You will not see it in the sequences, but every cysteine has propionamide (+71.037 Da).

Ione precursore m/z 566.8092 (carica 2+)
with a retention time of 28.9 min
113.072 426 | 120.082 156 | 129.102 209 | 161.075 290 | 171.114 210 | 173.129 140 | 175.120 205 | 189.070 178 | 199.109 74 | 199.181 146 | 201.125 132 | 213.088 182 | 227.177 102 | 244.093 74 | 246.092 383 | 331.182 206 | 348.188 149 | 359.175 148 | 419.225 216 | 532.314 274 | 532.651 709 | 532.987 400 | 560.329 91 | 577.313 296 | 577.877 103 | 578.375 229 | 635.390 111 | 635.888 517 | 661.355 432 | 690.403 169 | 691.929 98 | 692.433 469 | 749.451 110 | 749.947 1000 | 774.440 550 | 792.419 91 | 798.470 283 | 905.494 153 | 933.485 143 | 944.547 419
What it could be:
#1 GMGLIEIASNK (confident)
Mods: none
Formula: C48H85N13O16S
Mass error: +7.1 ppm
Matched intensity: 34%
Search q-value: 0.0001
Protein match: DUF4007 domain-containing protein (SAMN02745219_03190, A0A1M6LML5)
Neutral mass: 1131.604 Da
Residues the ladder does not order: G1-M2, S9-K11
Matched peaks: {"348.188": "y3", "419.225": "y4", "532.314": "y5", "661.355": "y6", "331.182": "y6^2+", "774.440": "y7", "944.547": "y9", "189.070": "b2", "246.092": "b3", "359.175": "b4", "129.102": "y1-H2O", "161.075": "a2"}

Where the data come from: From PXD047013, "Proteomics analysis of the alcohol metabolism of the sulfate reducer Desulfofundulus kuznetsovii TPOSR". Sample from Desulfofundulus sp. TPOSR. Sample conditions: strain: TPOSR (DSM 110707); genome: GCF_011393055.1; material: cells; treatment: lactate (20 mM) as electron donor; time: mid-exponential phase. Peptides were produced with trypsin as the protease. Recorded with HCD fragmentation (instrument: Orbitrap Exploris 480).